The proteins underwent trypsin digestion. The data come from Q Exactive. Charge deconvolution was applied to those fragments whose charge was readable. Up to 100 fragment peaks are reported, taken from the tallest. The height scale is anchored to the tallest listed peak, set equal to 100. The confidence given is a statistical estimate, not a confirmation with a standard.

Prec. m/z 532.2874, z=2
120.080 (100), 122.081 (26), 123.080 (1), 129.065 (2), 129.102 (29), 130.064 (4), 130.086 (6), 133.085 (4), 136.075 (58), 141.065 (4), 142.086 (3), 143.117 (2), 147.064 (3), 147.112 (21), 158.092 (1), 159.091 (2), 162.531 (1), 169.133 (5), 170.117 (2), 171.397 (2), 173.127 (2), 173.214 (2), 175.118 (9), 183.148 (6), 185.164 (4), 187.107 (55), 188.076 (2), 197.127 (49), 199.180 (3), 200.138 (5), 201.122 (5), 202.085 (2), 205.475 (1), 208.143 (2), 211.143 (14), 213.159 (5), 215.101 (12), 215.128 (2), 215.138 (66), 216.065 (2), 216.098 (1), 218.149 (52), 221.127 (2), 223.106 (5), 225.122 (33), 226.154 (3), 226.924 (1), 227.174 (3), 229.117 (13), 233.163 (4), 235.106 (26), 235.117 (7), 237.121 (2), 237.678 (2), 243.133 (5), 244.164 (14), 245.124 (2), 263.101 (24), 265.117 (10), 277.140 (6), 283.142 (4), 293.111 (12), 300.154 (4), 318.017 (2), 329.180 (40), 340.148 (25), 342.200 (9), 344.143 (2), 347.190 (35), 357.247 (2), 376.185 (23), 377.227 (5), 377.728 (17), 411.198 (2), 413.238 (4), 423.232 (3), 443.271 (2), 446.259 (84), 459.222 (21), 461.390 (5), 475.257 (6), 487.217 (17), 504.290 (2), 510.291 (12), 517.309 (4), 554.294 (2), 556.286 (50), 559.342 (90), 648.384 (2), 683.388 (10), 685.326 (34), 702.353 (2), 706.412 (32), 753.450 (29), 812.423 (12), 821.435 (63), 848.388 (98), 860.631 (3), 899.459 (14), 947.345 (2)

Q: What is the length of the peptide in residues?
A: The peptide has 9 residues.

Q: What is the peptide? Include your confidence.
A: ELDFLVEAK (0.99)

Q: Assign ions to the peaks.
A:
mz,ion
147.112,y1
218.149,y2
347.190,y3
446.259,y4
559.342,y5
706.412,y6
821.435,y7
243.133,b2
129.102,y1-H2O
130.086,y1-NH3
200.138,y2-H2O
201.122,y2-NH3
329.180,y3-H2O
225.122,b2-H2O
340.148,b3-H2O
487.217,b4-H2O
215.138,a2
185.164,int(LV-CO)
213.159,int(LV)
229.117,int(LD)
235.106,int(DF-CO)
263.101,int(DF)
300.154,int(VEA)
342.200,int(LVE)
376.185,int(LDF)
413.238,int(LVEA)
120.080,F immonium

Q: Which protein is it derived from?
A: Putative ABC1 protein At2g40090 (At2g40090, O04212), residues 234 to 242; number of other genes with the same peptide: 1.

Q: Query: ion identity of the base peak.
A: At m/z 120.080 the ion is F immonium, which denotes the immonium ion of phenylalanine.